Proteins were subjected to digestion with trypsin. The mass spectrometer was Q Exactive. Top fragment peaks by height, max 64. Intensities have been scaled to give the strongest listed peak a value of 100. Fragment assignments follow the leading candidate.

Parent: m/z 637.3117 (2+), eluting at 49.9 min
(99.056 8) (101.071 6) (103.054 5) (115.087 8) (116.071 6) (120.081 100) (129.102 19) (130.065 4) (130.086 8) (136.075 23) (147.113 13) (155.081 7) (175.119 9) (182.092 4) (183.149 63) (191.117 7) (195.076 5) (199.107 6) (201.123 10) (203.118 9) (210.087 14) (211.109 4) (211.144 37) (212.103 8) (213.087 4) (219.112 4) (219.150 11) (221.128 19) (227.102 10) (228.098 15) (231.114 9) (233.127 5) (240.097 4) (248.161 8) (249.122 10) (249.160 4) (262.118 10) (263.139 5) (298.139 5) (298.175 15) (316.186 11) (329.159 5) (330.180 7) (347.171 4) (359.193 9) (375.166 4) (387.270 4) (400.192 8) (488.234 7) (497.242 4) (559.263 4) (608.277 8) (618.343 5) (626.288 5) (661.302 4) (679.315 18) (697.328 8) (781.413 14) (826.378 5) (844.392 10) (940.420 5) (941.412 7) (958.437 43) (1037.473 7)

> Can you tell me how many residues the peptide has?
A total of 11 residues.

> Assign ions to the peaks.
316.186 is y3 +PLS, 400.192 is b3 +ENR, 497.242 is b4 +P, 626.288 is b5 +E, 697.328 is b6 +A, 844.392 is b7 +F, 958.437 is b8 +N, 201.123 is y2-H2O, 298.175 is y3-H2O, 608.277 is b5-H2O, 679.315 is b6-H2O, 826.378 is b7-H2O, 940.420 is b8-H2O, 941.412 is b8-NH3, 1037.473 is b9-H2O, 298.139 is int PEA, 120.081 is immonium F

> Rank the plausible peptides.
ENRPEAFNPLS
Confidence in the match: almost certain, 99%

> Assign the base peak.
m/z 120.081 corresponds to immonium F, i.e. the immonium ion of phenylalanine.

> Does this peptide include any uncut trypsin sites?
None present.

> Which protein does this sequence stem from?
UDP-N-acetylglucosamine 2-epimerase (non-hydrolyzing) (BG04_2152, A0A0B6ABK2), residues 373 to 383.

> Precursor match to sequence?
The error is -0.8 ppm relative to the theoretical m/z of 637.3122.